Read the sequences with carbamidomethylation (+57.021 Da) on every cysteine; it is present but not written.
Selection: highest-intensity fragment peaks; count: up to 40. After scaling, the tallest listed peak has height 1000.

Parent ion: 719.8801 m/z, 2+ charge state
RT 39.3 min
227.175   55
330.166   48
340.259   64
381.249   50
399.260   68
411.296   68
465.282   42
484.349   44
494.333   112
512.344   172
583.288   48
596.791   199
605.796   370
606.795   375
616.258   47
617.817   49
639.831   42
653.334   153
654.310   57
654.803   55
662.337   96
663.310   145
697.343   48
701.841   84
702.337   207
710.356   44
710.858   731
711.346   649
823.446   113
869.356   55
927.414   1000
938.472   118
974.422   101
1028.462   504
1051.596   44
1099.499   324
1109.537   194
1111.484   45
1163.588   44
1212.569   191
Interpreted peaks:
y_7: 927.414
y_8 +T: 1028.462
y_9 +A: 1099.499
y_10^2 +I: 606.795
b_2 +II: 227.175
b_3 +I: 340.259
b_4 +A: 411.296
b_5 +T: 512.344
b_9: 1051.596
b_5-H2O: 494.333
a_5: 484.349
int. IIAT: 399.260
Call: IIIATPQQWMTH (prob. 90%)
Molecular formula: C66H103N17O17S
Share of listed intensity explained: 41%
Protein match: Ribitol-5-phosphate cytidylyltransferase 1 (tarI1, Q99WW8)
Residues: 49-60
Organism: Staphylococcus aureus
Stretches of unproven order: P6-W9, M10-H12

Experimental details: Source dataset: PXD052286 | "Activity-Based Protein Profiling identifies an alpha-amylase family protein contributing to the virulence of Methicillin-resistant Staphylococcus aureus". This one is from Staphylococcus aureus. Live cells labelled with biotinylated probes (2 µM) or DMSO, lysed in RIPA, streptavidin enrichment, on-bead trypsin digestion, C18 cleanup; nanoLC C18 60 min gradient, Orbitrap Exploris 480 DDA Top20; Proteome Discoverer 2.5. Conditions of this sample: strain: USA300 JE2; material: cells; medium: tryptic soy agar with 100 mM MgCl2; time: 24 h growth; extract: streptavidin enrichment of probe-labelled proteins. Protease for the digest: trypsin. The peptide ions were fragmented by CID.